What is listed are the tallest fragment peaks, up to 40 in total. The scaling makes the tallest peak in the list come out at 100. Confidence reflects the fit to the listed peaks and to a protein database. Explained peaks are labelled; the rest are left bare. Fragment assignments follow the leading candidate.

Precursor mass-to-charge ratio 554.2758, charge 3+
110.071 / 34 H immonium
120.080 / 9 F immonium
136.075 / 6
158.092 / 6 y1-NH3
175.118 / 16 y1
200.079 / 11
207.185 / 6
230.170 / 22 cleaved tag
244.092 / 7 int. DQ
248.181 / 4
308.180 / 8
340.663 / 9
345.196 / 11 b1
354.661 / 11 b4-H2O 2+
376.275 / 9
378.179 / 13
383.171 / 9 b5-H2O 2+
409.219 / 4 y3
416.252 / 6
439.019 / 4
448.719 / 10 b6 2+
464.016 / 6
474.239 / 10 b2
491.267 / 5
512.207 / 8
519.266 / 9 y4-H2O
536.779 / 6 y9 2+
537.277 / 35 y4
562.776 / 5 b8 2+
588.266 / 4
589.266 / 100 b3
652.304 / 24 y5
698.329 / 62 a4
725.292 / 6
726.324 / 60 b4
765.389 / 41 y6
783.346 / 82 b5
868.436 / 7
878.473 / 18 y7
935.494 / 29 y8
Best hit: [TMT6plex]-DEDHGILDQFSR (firm)
Mods: a TMT 6/10/11-plex tag on the N-terminus
Elemental formula: C68[13C]4H110N19[15N]O25
Intensity explained: 85%
Backbone bonds with an ion: 10 of 11
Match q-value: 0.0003
Order not shown by the fragments: F10-S11

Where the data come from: The sample was obtained from Mus musculus. Organ cryosections UV-crosslinked (254 nm) or not, lysed, poly(A) RNPs captured on LNA2.T beads and RNase-eluted; SP3 digestion, TMT10plex labelling, high-pH fractionation; nano-LC C18 on Orbitrap Fusion Lumos, positive DDA. Sample conditions: strain: C57BL/6J; genotype: wild type. Cleavage enzyme: trypsin. The mass spectrometer was Orbitrap Fusion Lumos.